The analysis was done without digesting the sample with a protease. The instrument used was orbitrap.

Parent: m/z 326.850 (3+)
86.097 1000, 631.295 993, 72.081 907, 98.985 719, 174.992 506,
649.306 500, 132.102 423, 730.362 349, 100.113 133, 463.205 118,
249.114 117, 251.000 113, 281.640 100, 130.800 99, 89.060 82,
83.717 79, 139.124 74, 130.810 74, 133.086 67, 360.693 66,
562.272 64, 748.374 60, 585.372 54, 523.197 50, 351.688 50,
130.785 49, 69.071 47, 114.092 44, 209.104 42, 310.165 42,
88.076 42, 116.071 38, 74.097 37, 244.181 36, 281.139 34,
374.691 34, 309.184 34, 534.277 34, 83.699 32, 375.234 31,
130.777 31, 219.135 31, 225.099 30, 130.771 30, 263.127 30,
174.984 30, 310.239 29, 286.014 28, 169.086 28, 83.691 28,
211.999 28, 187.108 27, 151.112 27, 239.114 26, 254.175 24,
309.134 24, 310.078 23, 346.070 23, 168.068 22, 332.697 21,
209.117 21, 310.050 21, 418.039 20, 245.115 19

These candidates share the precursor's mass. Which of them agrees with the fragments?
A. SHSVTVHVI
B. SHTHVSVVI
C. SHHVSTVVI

Choice B, SHTHVSVVI. Per candidate, the matched b and y ions number 4 for A, 8 for B and 5 for C.

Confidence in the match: secure
Interpreted peaks: 132.102 (y1 +I); 225.099 (b2 +SH); 463.205 (b4 +TH); 562.272 (b5 +V); 281.640 (b5++); 649.306 (b6 +S); 748.374 (b7 +V); 374.691 (b7++); 114.092 (y1-H2O); 631.295 (b6-H2O); 730.362 (b7-H2O); 534.277 (a5); 187.108 (int. VS); 239.114 (int. HT); 72.081 (Imm-V); 86.097 (Imm-L/I)